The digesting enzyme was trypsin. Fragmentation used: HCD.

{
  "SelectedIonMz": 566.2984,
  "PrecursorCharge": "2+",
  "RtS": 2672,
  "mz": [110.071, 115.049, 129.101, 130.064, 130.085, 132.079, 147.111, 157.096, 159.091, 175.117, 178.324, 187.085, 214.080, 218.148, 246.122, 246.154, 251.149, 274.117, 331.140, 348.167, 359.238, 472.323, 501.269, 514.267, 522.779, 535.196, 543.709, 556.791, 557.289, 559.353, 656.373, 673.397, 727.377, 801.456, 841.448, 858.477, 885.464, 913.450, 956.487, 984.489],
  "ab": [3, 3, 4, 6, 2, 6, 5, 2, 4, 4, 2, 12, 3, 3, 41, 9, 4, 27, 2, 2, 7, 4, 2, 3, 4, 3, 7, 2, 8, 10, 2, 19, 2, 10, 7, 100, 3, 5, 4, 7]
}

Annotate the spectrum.
175.117 (y1 +R) | 246.154 (y2 +A) | 359.238 (y3 +I) | 472.323 (y4 +I) | 559.353 (y5 +S) | 673.397 (y6 +N) | 801.456 (y7 +Q) | 858.477 (y8 +G) | 522.779 (y9++ +W) | 274.117 (b2 +SW) | 331.140 (b3 +G) | 656.373 (y6-NH3) | 841.448 (y8-NH3) | 514.267 (y9-NH3++) | 246.122 (a2) | 557.289 (p-H2O++) | 159.091 (immonium W)

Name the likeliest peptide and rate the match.
- SWGQNSIIAR, probability 99%

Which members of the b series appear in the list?
b2 and b3.

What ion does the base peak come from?
It is y8 at m/z 858.477: the last 8 residues (GQNSIIAR), charge 1+.

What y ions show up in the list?
y1, y2, y3, y4, y5, y6, y7, y8 and y9.

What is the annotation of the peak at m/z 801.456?
mz=801.456; ion=y7; description=the last 7 residues (QNSIIAR), charge 1+